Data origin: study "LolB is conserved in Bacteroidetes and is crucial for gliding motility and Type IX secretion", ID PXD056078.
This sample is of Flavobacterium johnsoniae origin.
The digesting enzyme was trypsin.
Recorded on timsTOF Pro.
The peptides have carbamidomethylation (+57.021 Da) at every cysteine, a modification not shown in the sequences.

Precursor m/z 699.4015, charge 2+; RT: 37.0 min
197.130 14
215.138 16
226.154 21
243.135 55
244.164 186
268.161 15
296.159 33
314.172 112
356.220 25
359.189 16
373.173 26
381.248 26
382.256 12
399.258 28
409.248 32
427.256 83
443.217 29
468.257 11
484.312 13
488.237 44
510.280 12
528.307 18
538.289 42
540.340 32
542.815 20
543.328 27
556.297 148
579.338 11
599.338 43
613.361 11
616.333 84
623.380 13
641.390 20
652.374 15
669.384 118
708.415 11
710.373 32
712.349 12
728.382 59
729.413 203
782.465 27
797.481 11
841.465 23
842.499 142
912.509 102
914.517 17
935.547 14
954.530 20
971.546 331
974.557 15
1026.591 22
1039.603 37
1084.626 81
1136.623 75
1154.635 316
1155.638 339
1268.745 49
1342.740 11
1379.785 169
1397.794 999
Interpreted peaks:
- y2, 244.16
- y3, 359.19
- y4, 488.24
- y5, 616.33
- y6, 729.41
- y7, 842.50
- y8, 971.55
- y9, 1084.63
- y9(2+), 542.82
- y11, 1268.75
- b2, 243.14
- b3, 314.17
- b4, 427.26
- b5, 556.30
- b6, 669.38
- b7, 782.47
- b9, 1039.60
- b10, 1154.64
- y2-H2O, 226.15
- y8-NH3, 954.53
- b3-H2O, 296.16
- b4-H2O, 409.25
- b5-H2O, 538.29
- b10-H2O, 1136.62
- a2, 215.14
- a4, 399.26
- a5, 528.31
- a6, 641.39
- precursor, 1397.79
- internal IEI, 356.22
- internal KED, 373.17
- internal EILK, 484.31
- b10 isotope, 1155.64
ID: ELAIEILKEDPK
Est. probability: 99%
Other contenders: none found
Elemental formula: C63H108N14O21
Calculated monoisotopic mass: 1396.7813 Da
Explained intensity: 83%
From protein: Murein L,D-transpeptidase YcbB/YkuD (SAMN05444388_102545, A0A1M5JI62)
Position in protein: 451-462
Organism: Flavobacterium johnsoniae
Observed mass: 1396.788 Da